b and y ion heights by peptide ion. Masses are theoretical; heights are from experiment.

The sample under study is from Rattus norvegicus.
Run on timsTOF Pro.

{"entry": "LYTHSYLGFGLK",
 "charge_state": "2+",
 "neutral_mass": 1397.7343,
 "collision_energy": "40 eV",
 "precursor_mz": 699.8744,
 "msms": [[260.197, 1000, "y_2"], [277.155, 526, "b_2"], [317.218, 897, "y_3"], [378.202, 442, "b_3"], [464.287, 359, "y_4"], [515.261, 545, "b_4"], [521.308, 474, "y_5"], [602.293, 442, "b_5"], [634.392, 891, "y_6"], [765.357, 526, "b_6"], [797.456, 468, "y_7"], [878.441, 269, "b_7"], [884.488, 820, "y_8"], [935.462, 603, "b_8"], [1021.547, 564, "y_9"], [1082.531, 147, "b_9"], [1122.594, 391, "y_10"], [1139.552, 160, "b_10"], [1252.636, 519, "b_11"], [1285.658, 289, "y_11"]]}

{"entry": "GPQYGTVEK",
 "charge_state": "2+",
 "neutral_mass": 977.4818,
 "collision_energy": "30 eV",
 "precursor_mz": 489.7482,
 "msms": [[276.155, 127, "y_2"], [283.140, 159, "b_3"], [375.224, 100, "y_3"], [446.203, 127, "b_4"], [476.271, 222, "y_4"], [503.225, 98, "b_5"], [533.293, 738, "y_5"], [604.273, 50, "b_6"], [696.356, 1000, "y_6"], [824.415, 519, "y_7"], [832.384, 103, "b_8"]]}

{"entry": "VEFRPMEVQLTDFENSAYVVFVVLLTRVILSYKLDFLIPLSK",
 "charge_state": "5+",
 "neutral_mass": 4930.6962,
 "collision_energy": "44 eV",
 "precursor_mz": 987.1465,
 "msms": [[229.118, 296, "b_2"], [234.145, 252, "y_2"], [444.282, 685, "y_4"], [445.215, 485, "b_7++"], [494.750, 326, "b_8++"], [532.288, 311, "b_4"], [557.366, 233, "y_5"], [558.779, 1000, "b_9++"], [615.321, 478, "b_10++"], [665.845, 315, "b_11++"], [723.358, 289, "b_12++"], [760.381, 204, "b_6"], [796.893, 237, "b_13++"], [817.518, 174, "y_7"], [861.414, 241, "b_14++"], [889.424, 252, "b_7"], [918.435, 285, "b_15++"], [932.545, 285, "y_8"], [961.951, 248, "b_16++"], [988.492, 418, "b_8"], [1045.629, 215, "y_9"], [1079.001, 141, "b_18++"], [1116.551, 352, "b_9"], [1166.224, 81, "y_20++"], [1173.724, 252, "y_10"], [1215.759, 37, "y_21++"], [1229.635, 219, "b_10"], [1289.293, 182, "y_22++"], [1388.361, 307, "y_24++"], [1445.709, 70, "b_12"], [1469.893, 226, "y_25++"], [1505.411, 248, "y_26++"]]}

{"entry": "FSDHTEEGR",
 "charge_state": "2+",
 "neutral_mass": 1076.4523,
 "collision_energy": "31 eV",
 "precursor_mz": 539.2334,
 "msms": [[232.140, 669, "y_2"], [350.135, 485, "b_3"], [487.194, 735, "b_4"], [490.226, 1000, "y_4"], [588.241, 177, "b_5"], [591.273, 515, "y_5"], [728.332, 427, "y_6"], [843.359, 596, "y_7"], [846.326, 323, "b_7"], [903.348, 603, "b_8"], [930.391, 191, "y_8"]]}

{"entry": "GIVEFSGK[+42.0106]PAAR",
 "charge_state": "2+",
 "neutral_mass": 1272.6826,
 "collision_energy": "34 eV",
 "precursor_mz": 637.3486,
 "msms": [[270.181, 516, "b_3"], [317.193, 197, "y_3"], [399.224, 380, "b_4"], [414.246, 664, "y_4"], [546.292, 52, "b_5"], [584.352, 168, "y_5"], [633.324, 139, "b_6"], [641.373, 655, "y_6"], [690.346, 299, "b_7"], [728.405, 1000, "y_7"], [860.451, 101, "b_8"], [875.473, 661, "y_8"], [1004.516, 203, "y_9"], [1028.541, 191, "b_10"], [1099.578, 119, "b_11"], [1103.584, 278, "y_10"]]}

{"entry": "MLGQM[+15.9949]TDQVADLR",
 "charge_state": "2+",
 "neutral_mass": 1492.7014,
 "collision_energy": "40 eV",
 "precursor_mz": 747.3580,
 "msms": [[288.203, 469, "y_2"], [403.230, 781, "y_3"], [474.267, 266, "y_4"], [573.336, 1000, "y_5"], [701.394, 602, "y_6"], [793.322, 375, "b_7"], [816.421, 344, "y_7"], [917.469, 500, "y_8"], [1020.449, 625, "b_9"], [1064.504, 414, "y_9"], [1091.486, 344, "b_10"], [1249.584, 547, "y_11"]]}